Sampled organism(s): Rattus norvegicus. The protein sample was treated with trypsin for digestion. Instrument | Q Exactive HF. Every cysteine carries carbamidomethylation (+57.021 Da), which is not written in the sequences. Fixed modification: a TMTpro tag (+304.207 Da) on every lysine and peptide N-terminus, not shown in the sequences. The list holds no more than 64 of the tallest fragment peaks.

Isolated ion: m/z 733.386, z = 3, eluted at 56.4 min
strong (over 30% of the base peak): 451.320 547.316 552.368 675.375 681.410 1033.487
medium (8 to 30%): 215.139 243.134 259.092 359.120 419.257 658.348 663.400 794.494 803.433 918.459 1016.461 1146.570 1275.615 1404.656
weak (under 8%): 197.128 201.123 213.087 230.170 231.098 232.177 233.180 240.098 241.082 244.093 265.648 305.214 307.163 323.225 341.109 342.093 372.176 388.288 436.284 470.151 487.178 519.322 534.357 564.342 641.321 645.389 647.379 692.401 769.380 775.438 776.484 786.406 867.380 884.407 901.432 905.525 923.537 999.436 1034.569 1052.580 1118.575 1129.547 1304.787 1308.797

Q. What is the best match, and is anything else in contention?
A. {"NQQQDDIEELETK": "almost certain"}

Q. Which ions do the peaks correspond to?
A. 451.320 y1 +K, 552.368 y2 +T, 681.410 y3 +E, 794.494 y4 +L, 923.537 y5 +E, 1052.580 y6 +E, 419.257 b1 +N, 547.316 b2 +Q, 675.375 b3 +Q, 803.433 b4 +Q, 918.459 b5 +D, 1033.487 b6 +D, 1146.570 b7 +I, 1275.615 b8 +E, 1404.656 b9 +E, 534.357 y2-18, 663.400 y3-18, 776.484 y4-18, 905.525 y5-18, 1034.569 y6-18, 658.348 b3-17, 786.406 b4-17, 901.432 b5-17, 1016.461 b6-17, 1129.547 b7-17, 519.322 a2, 647.379 a3, 775.438 a4, 1118.575 a7, 213.087 internal ET-18, 215.139 internal IE-28, 231.098 internal ET, 241.082 internal EE-18, 243.134 internal IE, 244.093 internal QD, 259.092 internal EE, 359.120 internal QDD, 372.176 internal IEE, 487.178 internal QQDD, 305.214 whole tag

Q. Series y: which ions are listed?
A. y1, y2, y3, y4, y5 and y6.

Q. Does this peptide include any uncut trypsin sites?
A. It has none.

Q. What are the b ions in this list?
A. b1, b2, b3, b4, b5, b6, b7, b8 and b9.